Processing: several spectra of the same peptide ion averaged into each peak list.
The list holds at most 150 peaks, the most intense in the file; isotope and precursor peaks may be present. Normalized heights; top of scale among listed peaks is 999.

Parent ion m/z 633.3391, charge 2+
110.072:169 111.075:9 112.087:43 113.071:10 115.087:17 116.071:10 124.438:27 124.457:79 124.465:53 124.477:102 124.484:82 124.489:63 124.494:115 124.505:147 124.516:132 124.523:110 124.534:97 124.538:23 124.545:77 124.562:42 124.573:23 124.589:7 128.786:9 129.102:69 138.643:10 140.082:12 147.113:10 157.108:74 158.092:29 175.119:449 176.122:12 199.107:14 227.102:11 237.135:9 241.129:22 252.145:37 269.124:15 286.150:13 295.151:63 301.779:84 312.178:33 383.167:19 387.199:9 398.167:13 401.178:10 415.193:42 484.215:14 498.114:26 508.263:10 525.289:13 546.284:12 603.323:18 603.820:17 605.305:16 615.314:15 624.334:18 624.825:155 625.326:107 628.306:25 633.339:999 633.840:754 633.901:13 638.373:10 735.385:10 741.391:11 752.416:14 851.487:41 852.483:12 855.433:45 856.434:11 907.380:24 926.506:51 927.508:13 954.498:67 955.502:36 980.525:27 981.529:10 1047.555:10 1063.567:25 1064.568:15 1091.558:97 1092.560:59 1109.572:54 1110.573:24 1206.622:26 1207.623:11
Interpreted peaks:
- y1 +R, 175.12
- y2 +H, 312.18
- y4 +NV, 525.29
- y5 +I, 638.37
- y6 +N, 752.42
- y7 +V, 851.49
- y8 +E, 980.53
- y9 +E, 1109.57
- b2 +RE, 286.15
- b3 +E, 415.19
- b5 +VN, 628.31
- b6 +I, 741.39
- b7 +N, 855.43
- b8 +V, 954.50
- b9 +H, 1091.56
- b9^2+, 546.28
- y1-H2O, 157.11
- y1-NH3, 158.09
- y2-NH3, 295.15
- y4-NH3, 508.26
- y6-NH3, 735.39
- b2-NH3, 269.12
- b3-NH3, 398.17
- a3, 387.20
- a8, 926.51
- a9, 1063.57
- prec-H2O^2+, 624.33
- prec-NH3^2+, 624.83
- prec^2+, 633.34
- int(VH), 237.14
- imm(H), 110.07
- imm(R-NH3), 112.09
- imm(H) isotope, 111.08
- y1 isotope, 176.12
- prec-NH3^2+ isotope, 625.33
- prec^2+ isotope, 633.84
- y7 isotope, 852.48
- b7 isotope, 856.43
- a8 isotope, 927.51
- b8 isotope, 955.50
- y8 isotope, 981.53
- a9 isotope, 1064.57
- b9 isotope, 1092.56
- y9 isotope, 1110.57
Putative IDs: {"REEVNINVHR": "near certain"}
Modifications: none
Chemical formula: C52H88N20O17
Monoisotopic mass: 1264.6636 Da
Cleavages seen: 9 of 9
Protein: Coupling protein TraD (traD, P09130)
Location: 696-705

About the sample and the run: Sample from Escherichia coli. Acquired with HCD fragmentation.